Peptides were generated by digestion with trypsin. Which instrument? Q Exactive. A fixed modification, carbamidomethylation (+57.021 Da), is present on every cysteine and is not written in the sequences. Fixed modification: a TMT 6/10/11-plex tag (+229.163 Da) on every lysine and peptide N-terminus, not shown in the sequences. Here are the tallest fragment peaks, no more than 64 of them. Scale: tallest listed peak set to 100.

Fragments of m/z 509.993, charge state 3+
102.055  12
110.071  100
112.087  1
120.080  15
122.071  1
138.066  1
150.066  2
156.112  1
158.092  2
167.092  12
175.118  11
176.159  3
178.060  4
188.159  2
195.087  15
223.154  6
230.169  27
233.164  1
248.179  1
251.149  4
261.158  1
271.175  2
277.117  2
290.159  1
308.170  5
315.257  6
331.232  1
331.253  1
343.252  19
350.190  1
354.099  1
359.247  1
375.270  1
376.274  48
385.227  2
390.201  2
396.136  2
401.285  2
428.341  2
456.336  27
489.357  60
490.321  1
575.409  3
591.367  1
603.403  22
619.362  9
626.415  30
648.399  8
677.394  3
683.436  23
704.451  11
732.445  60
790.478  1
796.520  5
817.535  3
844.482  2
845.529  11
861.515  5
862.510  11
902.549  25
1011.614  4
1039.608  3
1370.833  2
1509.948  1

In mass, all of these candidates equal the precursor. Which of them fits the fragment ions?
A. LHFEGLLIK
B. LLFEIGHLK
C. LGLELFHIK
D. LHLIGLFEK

Choose B, LLFEIGHLK.

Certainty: secure
Assigned peaks:
mz,ion
102.055,immonium E
110.071,immonium H
120.080,immonium F
167.092,GH-CO internal
195.087,GH internal
223.154,HL-CO internal
230.169,whole tag
233.164,LF-CO internal
251.149,HL internal
261.158,LF internal
277.117,FE internal
308.170,IGH internal
315.257,a1
343.252,b1
359.247,y1-NH3
376.274,y1
390.201,LFE internal
428.341,a2
456.336,b2
489.357,y2
575.409,a3
603.403,b3
626.415,y3
683.436,y4
704.451,a4
732.445,b4
796.520,y5
817.535,a5
845.529,b5
902.549,b6
1011.614,a7
1039.608,b7